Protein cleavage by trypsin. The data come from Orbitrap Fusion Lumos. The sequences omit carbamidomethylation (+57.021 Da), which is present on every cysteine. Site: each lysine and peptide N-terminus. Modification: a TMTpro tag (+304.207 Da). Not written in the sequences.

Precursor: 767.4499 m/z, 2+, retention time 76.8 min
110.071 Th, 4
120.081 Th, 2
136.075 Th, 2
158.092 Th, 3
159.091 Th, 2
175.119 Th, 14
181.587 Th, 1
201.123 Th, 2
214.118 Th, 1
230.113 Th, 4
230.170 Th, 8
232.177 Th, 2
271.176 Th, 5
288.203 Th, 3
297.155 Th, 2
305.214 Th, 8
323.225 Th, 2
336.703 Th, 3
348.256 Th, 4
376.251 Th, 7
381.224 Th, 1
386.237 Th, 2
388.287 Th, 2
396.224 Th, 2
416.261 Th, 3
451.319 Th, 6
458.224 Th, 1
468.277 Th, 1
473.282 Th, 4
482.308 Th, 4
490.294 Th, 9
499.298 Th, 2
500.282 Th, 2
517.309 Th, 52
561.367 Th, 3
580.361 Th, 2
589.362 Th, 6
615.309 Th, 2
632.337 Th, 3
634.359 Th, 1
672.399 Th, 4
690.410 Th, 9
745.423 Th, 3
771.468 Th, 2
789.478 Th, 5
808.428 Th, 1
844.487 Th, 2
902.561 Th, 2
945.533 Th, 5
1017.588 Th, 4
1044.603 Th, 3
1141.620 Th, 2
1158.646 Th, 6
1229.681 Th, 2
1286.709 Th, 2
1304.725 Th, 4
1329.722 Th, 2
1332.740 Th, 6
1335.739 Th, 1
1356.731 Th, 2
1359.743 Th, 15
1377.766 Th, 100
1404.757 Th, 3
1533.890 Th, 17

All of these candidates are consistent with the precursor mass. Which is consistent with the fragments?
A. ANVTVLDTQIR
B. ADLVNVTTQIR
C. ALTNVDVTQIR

A

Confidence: firm, 99%
Assigned peaks: y(1)-NH3 158.092, y(1) 175.119, internal VT 201.123, internal NV 214.118, internal TQ 230.113, y(2)-NH3 271.176, y(2) 288.203, tag ion 305.214, a(1) 348.256, b(1) 376.251, y(3) 416.261, internal LDTQ 458.224, b(2) 490.294, y(4)-H2O 499.298, y(4)-NH3 500.282, y(4) 517.309, a(3) 561.367, b(3) 589.362, y(5)-NH3 615.309, y(5) 632.337, b(4)-H2O 672.399, b(4) 690.410, y(6) 745.423, b(5)-H2O 771.468, b(5) 789.478, y(7) 844.487, b(6) 902.561, y(8) 945.533, b(7) 1017.588, y(9) 1044.603, y(10)-NH3 1141.620, y(10) 1158.646, p 1533.890